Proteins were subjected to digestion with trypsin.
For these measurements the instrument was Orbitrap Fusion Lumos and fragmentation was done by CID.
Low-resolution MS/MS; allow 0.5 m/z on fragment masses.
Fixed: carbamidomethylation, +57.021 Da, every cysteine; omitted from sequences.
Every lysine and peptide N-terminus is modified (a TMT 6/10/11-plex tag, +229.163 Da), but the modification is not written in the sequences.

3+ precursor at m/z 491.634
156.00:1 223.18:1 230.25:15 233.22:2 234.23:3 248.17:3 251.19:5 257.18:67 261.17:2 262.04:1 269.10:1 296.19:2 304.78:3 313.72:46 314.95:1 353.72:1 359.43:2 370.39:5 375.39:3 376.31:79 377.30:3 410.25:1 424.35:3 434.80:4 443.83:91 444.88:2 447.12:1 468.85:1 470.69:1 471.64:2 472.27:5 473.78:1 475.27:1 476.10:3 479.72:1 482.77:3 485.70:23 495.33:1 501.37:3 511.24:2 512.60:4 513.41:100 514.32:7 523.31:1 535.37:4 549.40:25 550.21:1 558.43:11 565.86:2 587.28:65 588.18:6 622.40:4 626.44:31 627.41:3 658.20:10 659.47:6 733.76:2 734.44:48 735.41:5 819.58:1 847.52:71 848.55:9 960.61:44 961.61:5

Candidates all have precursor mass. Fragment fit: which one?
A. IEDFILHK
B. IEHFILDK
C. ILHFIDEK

IEDFILHK, listed as A. The b and y ions that match come to 15 for A, 8 for B and 5 for C.

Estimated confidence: near certain, 99%
Assignments: 376.31 -> y1, 513.41 -> y2, 257.18 -> y2^2, 626.44 -> y3, 313.72 -> y3^2, 370.39 -> y4^2, 443.83 -> y5^2, 501.37 -> y6^2, 587.28 -> b3, 734.44 -> b4, 847.52 -> b5, 424.35 -> b5^2, 960.61 -> b6, 549.40 -> b7^2, 485.70 -> parent-H2O^3, 377.30 -> y1+i, 514.32 -> y2+i, 588.18 -> b3+i, 627.41 -> y3+i, 735.41 -> b4+i, 848.55 -> b5+i, 961.61 -> b6+i